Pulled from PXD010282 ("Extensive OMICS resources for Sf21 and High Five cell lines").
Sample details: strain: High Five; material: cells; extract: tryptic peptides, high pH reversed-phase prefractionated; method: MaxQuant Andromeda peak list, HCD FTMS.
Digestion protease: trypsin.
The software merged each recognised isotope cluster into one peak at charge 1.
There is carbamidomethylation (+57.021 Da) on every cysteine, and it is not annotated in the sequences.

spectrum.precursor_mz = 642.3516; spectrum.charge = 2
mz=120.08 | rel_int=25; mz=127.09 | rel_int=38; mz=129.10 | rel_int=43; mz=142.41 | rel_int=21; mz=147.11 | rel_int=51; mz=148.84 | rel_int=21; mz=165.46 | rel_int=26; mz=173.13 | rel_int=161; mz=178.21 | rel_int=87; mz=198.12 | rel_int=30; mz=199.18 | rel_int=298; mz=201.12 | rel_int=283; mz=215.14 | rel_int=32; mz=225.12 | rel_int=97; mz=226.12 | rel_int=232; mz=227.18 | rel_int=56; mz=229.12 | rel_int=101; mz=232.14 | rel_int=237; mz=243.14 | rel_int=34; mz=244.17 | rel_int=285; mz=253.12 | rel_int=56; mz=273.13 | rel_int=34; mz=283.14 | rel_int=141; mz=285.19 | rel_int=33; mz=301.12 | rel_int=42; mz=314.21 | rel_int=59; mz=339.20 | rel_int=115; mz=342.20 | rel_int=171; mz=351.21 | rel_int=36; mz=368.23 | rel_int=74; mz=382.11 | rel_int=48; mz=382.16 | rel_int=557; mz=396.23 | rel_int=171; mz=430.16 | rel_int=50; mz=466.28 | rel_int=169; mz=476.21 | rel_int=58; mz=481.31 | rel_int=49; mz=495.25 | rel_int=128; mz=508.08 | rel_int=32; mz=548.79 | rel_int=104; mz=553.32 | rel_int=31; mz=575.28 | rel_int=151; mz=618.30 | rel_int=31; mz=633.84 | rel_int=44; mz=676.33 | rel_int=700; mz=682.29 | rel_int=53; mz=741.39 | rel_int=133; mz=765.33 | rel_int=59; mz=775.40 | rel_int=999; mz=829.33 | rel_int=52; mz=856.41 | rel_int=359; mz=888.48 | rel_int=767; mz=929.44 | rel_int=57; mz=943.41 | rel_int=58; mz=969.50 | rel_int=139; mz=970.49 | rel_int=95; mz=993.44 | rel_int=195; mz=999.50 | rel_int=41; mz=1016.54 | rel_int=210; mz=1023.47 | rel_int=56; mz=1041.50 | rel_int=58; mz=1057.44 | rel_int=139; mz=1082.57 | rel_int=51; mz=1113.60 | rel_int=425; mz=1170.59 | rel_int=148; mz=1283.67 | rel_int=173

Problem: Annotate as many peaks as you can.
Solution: 232.14 [y2] | 476.21 [y4] | 575.28 [y5] | 676.33 [y6] | 775.40 [y7] | 888.48 [y8] | 1016.54 [y9] | 1113.60 [y10] | 396.23 [b4] | 999.50 [y9-NH3] | 548.79 [y10-NH3++] | 368.23 [a4] | 633.84 [precursor-NH3++] | 173.13 [internal-VT-CO] | 198.12 [internal-PQ-CO] | 201.12 [internal-VT] | 226.12 [internal-PQ] | 229.12 [internal-VE] | 283.14 [internal-GPQ] | 314.21 [internal-LVT] | 339.20 [internal-PQL]

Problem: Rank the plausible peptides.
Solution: IGPQLVTVEDGR
Probability: 0.99